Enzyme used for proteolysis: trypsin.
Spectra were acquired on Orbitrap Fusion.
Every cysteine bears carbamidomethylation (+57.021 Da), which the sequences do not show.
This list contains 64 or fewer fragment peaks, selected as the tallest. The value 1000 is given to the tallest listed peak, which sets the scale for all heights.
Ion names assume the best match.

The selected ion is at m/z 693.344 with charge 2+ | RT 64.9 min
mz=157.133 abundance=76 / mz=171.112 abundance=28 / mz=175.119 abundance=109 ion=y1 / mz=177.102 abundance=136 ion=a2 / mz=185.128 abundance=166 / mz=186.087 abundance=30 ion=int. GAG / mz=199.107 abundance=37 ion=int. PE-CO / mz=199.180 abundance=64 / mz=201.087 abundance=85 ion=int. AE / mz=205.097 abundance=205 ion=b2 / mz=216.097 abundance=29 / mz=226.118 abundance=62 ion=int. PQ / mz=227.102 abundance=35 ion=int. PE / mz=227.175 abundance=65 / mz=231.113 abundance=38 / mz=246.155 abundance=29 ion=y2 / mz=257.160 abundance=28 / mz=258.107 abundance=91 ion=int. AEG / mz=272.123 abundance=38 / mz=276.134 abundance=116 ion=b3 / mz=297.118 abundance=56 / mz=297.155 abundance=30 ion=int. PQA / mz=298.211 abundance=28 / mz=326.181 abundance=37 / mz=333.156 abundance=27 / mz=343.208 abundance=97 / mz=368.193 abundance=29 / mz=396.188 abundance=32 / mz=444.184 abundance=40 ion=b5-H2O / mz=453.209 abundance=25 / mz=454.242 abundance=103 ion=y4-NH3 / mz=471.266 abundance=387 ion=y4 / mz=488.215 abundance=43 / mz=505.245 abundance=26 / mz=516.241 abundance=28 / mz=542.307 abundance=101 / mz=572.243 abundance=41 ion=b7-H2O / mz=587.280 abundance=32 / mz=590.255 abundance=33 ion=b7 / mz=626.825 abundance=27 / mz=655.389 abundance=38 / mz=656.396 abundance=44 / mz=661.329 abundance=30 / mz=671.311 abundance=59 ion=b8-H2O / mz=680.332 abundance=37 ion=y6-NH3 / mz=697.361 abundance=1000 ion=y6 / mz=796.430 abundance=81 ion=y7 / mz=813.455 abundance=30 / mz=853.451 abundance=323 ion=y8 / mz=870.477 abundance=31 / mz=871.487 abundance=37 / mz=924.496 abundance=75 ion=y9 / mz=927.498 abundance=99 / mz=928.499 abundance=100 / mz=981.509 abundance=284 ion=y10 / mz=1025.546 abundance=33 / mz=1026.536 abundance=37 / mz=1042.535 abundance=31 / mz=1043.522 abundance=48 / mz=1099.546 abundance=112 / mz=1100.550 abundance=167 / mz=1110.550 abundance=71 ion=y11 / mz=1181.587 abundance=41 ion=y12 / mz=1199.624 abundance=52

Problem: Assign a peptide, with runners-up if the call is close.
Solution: GFAEGAGVPEPQAR, very strong, 99%
Further peaks fit a co-eluting peptide: LAVGDGGGTLAGAPAR, 2+, precursor 691.87. Ions: b2 at 185.128; y3 at 343.208; y6 at 542.307; y7 at 655.389; y9 at 813.455; y10 at 870.477; y11 at 927.498; y13 at 1099.546